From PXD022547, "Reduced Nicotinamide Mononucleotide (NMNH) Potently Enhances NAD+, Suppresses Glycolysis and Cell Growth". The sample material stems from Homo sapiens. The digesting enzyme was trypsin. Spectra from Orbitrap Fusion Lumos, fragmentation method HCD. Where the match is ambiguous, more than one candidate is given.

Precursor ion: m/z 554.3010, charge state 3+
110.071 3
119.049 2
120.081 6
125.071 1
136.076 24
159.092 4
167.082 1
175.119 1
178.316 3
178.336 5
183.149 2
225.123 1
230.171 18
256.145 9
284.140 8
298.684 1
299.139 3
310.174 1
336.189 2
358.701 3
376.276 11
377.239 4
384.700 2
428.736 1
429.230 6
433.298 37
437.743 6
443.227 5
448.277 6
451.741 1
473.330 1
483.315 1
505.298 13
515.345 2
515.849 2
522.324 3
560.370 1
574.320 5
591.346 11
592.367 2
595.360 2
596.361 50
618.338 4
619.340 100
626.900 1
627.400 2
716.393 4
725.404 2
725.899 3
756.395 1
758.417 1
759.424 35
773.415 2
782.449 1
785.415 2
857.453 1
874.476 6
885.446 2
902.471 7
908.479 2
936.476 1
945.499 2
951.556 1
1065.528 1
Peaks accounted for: 376.276: y1 +K(tmt), 433.298: y2 +G, 596.361: y3 +Y, 298.684: y3^2, 759.424: y4 +Y, 945.499: y5 +W, 377.239: b1 +(tmt)-F, 448.277: b2 +A, 505.298: b3 +G, 619.340: b4 +N, 716.393: b5 +P, 902.471: b6 +W, 1065.528: b7 +Y, 885.446: b6-17, 591.346: a4, 874.476: a6, 256.145: internal-PW-28, 284.140: internal-PW, 120.081: F immonium, 136.076: Y immonium, 159.092: W immonium, 230.171: tag ion
Match: (tmt)-FAGNPWYYGK(tmt), probability 0.99
Precursor mass error: -0.2 ppm
Matched intensity: 79%
Protein: SH2/SH3 adapter protein NCK1 (NCK1, P16333)
Location: 277-286
Organism: Homo sapiens
Order not fixed by the main ion series: none